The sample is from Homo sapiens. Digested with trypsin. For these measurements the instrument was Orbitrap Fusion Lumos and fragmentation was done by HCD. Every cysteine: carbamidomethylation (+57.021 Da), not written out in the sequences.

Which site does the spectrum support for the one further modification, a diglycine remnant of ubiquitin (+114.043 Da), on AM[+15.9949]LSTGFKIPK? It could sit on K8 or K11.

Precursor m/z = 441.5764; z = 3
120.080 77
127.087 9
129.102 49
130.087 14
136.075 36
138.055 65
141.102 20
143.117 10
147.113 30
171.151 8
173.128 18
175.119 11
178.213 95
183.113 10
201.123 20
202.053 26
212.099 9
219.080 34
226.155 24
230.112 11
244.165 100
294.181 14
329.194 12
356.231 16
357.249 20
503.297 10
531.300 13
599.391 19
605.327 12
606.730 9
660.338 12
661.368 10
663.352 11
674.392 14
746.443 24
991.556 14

For y1+ at 147.113, y2+ at 244.165 and y3+ at 357.249, K8 gives a match and placement on K11 gives none. The site of modification is K8; the peptide is AM[+15.9949]LSTGFK[+114.0429]IPK.

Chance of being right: 99%
Assigned peaks:
* 120.08 = immonium F
* 129.10 = y1-H2O+
* 130.09 = y1-NH3+
* 147.11 = y1+
* 219.08 = b2+
* 226.16 = y2-H2O+
* 244.17 = y2+
* 357.25 = y3+
* 503.30 = FK[+114.0429]I internal
* 599.39 = y4+
* 660.34 = b7-CH4SO+
* 991.56 = y8+